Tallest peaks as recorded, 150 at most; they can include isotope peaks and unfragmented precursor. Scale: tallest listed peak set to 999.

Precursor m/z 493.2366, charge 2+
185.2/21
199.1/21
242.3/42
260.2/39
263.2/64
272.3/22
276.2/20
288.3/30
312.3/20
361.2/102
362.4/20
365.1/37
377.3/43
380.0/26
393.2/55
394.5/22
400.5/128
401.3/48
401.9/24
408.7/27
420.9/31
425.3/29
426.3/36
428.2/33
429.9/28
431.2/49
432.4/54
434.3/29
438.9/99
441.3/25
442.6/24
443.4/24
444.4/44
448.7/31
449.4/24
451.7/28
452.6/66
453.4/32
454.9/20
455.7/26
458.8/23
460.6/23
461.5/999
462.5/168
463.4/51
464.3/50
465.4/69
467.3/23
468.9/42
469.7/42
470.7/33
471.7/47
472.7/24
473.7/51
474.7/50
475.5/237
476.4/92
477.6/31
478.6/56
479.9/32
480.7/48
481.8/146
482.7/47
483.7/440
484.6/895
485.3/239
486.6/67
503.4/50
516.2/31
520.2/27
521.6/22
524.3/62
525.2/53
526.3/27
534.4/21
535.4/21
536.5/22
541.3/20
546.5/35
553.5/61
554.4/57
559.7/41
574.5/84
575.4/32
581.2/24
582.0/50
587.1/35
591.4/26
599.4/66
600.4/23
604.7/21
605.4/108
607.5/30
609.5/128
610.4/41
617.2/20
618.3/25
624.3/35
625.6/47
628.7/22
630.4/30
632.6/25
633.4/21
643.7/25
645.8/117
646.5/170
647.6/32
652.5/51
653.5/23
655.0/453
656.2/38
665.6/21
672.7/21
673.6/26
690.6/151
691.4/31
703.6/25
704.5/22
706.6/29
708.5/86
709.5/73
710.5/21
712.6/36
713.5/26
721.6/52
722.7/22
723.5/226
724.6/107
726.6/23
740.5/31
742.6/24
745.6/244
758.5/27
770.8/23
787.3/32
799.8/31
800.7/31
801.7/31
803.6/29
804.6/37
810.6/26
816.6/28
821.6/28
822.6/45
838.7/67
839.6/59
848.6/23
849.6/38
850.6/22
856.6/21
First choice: M[Oxidation]DNFTTIK
Confidence: 0.99
Chemical formula: C42H68N10O15S
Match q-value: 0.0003
Measured neutral mass: 984.459 Da
Stretches of unproven order: M1-D2, I7-K8
Ions assigned:
ion	m/z
y2	260.2
b2	263.2
y3	361.2
y3 M+1	362.4
b3	377.3
prec-H2O++	484.6
b4	524.3
y5	609.5
y5 M+1	610.4
b6-H2O	708.5
y6	723.5
y6 M+1	724.6

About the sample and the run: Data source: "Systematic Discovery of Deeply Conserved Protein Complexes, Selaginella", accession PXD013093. Source species: Selaginella moellendorffii. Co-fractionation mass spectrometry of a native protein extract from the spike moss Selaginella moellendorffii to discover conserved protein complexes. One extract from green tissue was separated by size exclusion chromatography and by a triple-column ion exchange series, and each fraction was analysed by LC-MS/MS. Experimental condition: run type: fraction series; material: green tissue; extract: native protein extract, size exclusion chromatography; fraction: SEC fraction 04. Digestion enzyme: trypsin. Data were collected on Orbitrap Fusion Lumos. Fragment masses are of low resolution, good to about 0.5 m/z.